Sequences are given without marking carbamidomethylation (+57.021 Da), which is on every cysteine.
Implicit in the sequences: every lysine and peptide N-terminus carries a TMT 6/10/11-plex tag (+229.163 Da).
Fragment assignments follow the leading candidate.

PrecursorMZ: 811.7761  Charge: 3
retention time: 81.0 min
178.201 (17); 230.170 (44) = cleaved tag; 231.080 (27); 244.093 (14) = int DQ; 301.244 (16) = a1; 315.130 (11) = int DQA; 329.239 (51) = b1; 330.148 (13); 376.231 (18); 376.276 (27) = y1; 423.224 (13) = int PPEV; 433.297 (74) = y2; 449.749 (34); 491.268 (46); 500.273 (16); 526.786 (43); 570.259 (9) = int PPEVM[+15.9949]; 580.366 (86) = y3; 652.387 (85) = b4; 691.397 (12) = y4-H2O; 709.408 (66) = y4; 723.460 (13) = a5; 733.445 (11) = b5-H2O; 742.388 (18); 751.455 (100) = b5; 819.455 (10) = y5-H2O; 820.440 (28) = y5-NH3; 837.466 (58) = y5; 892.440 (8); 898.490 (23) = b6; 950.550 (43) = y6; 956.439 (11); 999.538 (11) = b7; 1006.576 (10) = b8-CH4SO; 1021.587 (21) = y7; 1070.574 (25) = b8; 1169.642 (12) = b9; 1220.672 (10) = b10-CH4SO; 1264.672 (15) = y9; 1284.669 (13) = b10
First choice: VPPEVM[+15.9949]TAVDQALQEFGK
Confidence in the match: 99%
Other possibilities: none
Mods: oxidation on M6; Chemical formula: C103[13C]8H179N23[15N]2O33S; Theoretical neutral mass: 2432.3027 Da; Precursor error: +1.6 ppm; Source protein: Peroxisomal 2,4-dienoyl-CoA reductase [(3E)-enoyl-CoA-producing] (Decr2, Q9WV68); Species: Mus musculus; Order not shown by the fragments: P2-E4

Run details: The sample analysed here came from Mus musculus. Experimental condition: run type: fraction series; material: liver; genotype: Hlcs floxed; time: 24 h fasted; tmt mix: eGFP-injected control and iCre-injected Hlcs liver knockout; fraction: 9. The digestion used trypsin. Precursors were fragmented using HCD; instrument: Orbitrap Fusion Lumos.